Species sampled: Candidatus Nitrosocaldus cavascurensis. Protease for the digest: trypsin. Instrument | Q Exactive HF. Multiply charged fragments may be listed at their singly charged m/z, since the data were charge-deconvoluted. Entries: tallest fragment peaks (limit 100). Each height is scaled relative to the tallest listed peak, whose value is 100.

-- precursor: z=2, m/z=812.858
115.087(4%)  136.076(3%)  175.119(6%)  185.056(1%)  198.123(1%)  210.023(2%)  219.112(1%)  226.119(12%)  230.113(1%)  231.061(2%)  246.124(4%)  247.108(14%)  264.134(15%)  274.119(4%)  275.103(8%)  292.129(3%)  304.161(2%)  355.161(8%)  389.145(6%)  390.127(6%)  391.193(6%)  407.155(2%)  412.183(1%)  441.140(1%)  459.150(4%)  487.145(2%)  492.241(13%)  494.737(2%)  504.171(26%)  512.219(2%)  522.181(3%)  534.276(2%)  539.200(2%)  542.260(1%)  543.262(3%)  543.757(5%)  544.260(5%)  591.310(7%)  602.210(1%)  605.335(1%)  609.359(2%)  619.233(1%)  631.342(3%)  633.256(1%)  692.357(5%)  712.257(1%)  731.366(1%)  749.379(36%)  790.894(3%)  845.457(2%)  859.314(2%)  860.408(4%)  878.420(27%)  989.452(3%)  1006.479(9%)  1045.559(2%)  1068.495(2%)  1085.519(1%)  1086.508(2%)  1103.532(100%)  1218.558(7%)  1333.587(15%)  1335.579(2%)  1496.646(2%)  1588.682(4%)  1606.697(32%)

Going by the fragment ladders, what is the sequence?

The precursor's neutral mass is 1623.701 Da, given m/z 812.858 and charge 2+.

Start at 19.018 (water plus a proton) and follow the y series from the C-terminus:
y1 175.119: +156.101 = R
y2 304.161: +129.042 = E
y3 391.193: +87.032 = S
y4 492.241: +101.048 = T
y5 591.310: +99.069 = V
y6 692.357: +101.047 = T
y7 749.379: +57.022 = G
y8 878.420: +129.041 = E
y9 1006.479: +128.059 = Q
y10 1103.532: +97.053 = P
y11 1218.558: +115.026 = D
y12 1333.587: +115.029 = D
y13 1496.646: +163.059 = Y
The last y ion falls 128.06 short of MH+, which corresponds to Q

b ions read from the N-terminal end; the starting point is a proton (1.007):
b2 292.129: +291.122 = possibly Q + Y (order not shown)
b3 407.155: +115.026 = D
b4 522.181: +115.026 = D
b5 619.233: +97.052 = P

Record: peptide QYDDPQEGTVTSER, matched; mass 1623.701 Da, calculated.

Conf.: firm, 99%
Ions assigned: 136.076 Y immonium | 175.119 y1 | 198.123 int(PQ-CO) | 226.119 int(PQ) | 231.061 int(DD) | 264.134 a2 | 274.119 b2-H2O | 275.103 b2-NH3 | 292.129 b2 | 304.161 y2 | 355.161 int(PQE) | 389.145 b3-H2O | 390.127 b3-NH3 | 391.193 y3 | 407.155 b3 | 412.183 int(PQEG) | 492.241 y4 | 494.737 y9-H2O++ | 504.171 b4-H2O | 522.181 b4 | 543.262 y10-H2O++ | 543.757 y10-NH3++ | 544.260 y10-NH3++ isotope | 591.310 y5 | 602.210 b5-NH3 | 619.233 b5 | 692.357 y6 | 731.366 y7-H2O | 749.379 y7 | 859.314 b7-NH3 | 860.408 y8-H2O | 878.420 y8 | 989.452 y9-NH3 | 1006.479 y9 | 1085.519 y10-H2O | 1086.508 y10-NH3 | 1103.532 y10 | 1218.558 y11 | 1333.587 y12 | 1496.646 y13